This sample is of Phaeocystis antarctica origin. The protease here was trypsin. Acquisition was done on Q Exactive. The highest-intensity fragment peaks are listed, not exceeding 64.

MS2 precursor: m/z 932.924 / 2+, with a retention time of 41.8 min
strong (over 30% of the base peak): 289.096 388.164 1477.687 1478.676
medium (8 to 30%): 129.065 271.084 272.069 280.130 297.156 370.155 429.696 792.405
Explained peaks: 1477.687 y12, 388.164 b4, 370.155 b4-H2O, 289.096 internal C[Carbamidomethyl]AG
Top candidate: VC[Carbamidomethyl]AGC[Carbamidomethyl]ASC[Carbamidomethyl]RYVSFSLK
Assignment confidence: 0.60
Neutral mass: 1863.833 Da